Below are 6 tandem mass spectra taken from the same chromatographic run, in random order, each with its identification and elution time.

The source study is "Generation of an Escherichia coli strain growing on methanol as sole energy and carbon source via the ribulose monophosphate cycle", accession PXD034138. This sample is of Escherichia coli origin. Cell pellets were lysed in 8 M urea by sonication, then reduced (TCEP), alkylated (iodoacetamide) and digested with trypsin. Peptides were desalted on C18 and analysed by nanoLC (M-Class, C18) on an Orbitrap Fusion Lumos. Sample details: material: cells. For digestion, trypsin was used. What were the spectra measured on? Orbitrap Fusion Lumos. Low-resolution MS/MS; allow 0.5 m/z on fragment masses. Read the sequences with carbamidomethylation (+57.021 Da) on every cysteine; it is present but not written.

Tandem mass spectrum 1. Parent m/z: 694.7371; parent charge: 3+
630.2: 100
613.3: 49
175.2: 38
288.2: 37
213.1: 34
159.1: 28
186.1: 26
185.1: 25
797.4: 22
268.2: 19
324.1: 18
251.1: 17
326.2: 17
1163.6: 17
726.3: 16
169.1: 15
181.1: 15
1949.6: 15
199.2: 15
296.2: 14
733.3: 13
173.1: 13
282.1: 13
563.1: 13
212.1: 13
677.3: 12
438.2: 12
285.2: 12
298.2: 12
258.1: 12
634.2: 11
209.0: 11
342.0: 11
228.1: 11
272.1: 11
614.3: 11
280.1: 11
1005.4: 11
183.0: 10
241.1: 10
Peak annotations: 175.2 = y1 | 288.2 = y2 | 209.0 = y3++ | 613.3 = y5 | 726.3 = y6 | 797.4 = y7 | 1005.4 = y9 | 1163.6 = y11 | 228.1 = b2 | 285.2 = b3 | 268.2 = b3-NH3 | 634.2 = b6 or b12-H2O++ | 159.1 = imm W | 614.3 = y5 isotope
Shortlist: {"VKGVIHWVSAAHALPVEIR": "99%"}
RT: 104.7 min

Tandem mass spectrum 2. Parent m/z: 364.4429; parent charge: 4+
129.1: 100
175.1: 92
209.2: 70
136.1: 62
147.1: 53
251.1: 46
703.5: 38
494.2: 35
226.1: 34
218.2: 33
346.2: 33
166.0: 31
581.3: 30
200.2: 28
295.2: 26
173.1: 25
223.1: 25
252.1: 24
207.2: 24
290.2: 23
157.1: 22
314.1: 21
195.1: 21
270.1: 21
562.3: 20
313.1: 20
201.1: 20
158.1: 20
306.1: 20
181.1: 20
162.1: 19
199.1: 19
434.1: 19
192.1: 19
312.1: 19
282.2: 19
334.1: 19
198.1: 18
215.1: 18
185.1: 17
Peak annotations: 175.1 = y1 | 290.2 = y4++ | 209.2 = b2 | 306.1 = b3 | 434.1 = b4 | 157.1 = y1-H2O | 313.1 = y2-H2O | 314.1 = y2-NH3 | 562.3 = y4-NH3 | 181.1 = a2
Shortlist: {"AHPQLAEEFTRR": "98%"}
RT: 49.2 min

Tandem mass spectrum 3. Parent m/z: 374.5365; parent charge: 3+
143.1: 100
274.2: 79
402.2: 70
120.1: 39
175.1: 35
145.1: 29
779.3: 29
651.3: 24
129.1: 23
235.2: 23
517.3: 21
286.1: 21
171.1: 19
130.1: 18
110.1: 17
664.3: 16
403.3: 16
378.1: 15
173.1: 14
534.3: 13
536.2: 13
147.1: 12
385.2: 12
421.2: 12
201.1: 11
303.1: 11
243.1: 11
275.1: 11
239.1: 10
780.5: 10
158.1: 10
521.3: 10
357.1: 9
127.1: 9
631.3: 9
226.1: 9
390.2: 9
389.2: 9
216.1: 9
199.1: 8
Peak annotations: 147.1 = y1 | 303.1 = y2 | 402.2 = y3 | 517.3 = y4 | 664.3 = y5 | 779.3 = y6 | 390.2 = y6++ | 173.1 = b2 | 129.1 = y1-H2O | 286.1 = y2-NH3 | 145.1 = a2 | 120.1 = imm F | 403.3 = y3 isotope | 780.5 = y6 isotope
Shortlist: {"ATGIDFDVRK": "99%"}
RT: 58.3 min

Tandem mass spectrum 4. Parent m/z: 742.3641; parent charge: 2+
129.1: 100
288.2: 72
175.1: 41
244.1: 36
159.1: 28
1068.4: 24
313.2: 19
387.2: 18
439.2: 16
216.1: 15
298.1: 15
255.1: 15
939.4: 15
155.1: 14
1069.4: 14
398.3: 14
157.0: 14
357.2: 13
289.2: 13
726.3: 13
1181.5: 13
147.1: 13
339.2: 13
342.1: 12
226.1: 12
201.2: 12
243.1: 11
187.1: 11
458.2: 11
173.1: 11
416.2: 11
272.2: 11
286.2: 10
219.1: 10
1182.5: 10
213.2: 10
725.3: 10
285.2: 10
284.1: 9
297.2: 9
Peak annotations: 175.1 = y1 | 288.2 = y2 | 726.3 = y5 | 939.4 = y7 | 1068.4 = y8 | 1181.5 = y9 | 416.2 = b4 | 285.2 = b3-H2O | 286.2 = b3-NH3 | 398.3 = b4-H2O | 147.1 = a2 | 157.0 = b2-H2O or y1-H2O | 1069.4 = y8 isotope | 1182.5 = y9 isotope
Shortlist: {"SSKLENVCYDIR": "99%"}
RT: 60.3 min

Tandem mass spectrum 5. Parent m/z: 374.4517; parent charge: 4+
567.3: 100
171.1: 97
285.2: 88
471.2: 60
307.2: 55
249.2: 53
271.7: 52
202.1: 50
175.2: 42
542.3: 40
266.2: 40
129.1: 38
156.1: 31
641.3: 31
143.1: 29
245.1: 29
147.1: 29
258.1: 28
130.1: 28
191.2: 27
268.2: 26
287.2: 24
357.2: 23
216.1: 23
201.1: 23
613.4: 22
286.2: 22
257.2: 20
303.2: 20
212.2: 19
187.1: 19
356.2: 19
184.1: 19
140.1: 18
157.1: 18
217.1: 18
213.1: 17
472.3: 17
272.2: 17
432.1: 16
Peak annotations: 147.1 = y1 | 216.1 = y3++ | 285.2 = b2 | 356.2 = b3 | 471.2 = b4 | 641.3 = b6 | 266.2 = y2-H2O | 268.2 = b2-NH3 | 257.2 = a2 | 129.1 = a1 or y1-H2O | 472.3 = b4 isotope
Shortlist: {"RKADVAFEFFHK": "98%"}
RT: 77.2 min

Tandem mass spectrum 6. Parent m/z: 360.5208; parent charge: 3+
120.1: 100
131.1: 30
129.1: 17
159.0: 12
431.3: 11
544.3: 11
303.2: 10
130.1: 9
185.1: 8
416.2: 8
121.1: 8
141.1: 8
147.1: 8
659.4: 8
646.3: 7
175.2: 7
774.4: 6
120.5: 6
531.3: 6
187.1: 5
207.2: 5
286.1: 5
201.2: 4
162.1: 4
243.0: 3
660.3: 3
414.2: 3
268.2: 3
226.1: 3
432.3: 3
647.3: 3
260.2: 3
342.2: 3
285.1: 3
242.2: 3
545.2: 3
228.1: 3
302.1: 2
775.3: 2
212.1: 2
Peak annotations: 147.1 = y1 | 303.2 = y2 | 431.3 = y3 | 544.3 = y4 | 659.4 = y5 | 774.4 = y6 | 129.1 = y1-H2O | 286.1 = y2-NH3 | 120.1 = imm F | 432.3 = y3 isotope | 545.2 = y4 isotope | 660.3 = y5 isotope | 775.3 = y6 isotope
Shortlist: {"FSADDIQRK": "99%"}
RT: 33.6 min